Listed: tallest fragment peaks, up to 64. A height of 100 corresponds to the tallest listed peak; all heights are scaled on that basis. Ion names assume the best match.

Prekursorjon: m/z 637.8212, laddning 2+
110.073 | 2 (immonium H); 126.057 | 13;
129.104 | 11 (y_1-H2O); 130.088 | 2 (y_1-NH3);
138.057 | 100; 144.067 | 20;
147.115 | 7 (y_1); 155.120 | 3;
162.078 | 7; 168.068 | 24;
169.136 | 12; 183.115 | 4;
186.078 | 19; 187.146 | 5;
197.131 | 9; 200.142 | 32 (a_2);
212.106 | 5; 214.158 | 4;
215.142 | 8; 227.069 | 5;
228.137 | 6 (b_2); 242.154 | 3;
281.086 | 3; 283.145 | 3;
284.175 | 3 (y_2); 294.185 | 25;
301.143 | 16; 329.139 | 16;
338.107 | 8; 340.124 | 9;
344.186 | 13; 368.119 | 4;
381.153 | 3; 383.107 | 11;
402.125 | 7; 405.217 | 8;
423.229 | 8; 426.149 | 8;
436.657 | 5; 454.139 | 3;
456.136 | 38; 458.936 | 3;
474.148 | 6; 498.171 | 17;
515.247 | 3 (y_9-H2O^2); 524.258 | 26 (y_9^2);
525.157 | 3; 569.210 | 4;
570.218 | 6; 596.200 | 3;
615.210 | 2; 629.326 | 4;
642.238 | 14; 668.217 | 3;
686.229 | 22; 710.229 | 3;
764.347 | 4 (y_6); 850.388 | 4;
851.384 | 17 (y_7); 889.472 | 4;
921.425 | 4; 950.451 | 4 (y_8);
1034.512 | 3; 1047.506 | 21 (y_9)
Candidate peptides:
1. NLPVSGEYMHK (0.99)
Formula: C56H87N15O17S
Explained intensity: 21%
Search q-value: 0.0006
Precursor neutral mass: 1273.628 Da
Order not shown by the fragments: N1-L2, G6-M9

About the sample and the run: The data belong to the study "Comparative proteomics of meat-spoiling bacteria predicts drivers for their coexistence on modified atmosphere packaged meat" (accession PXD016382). The proteins underwent trypsin digestion. These are HCD spectra acquired on Q Exactive HF-X.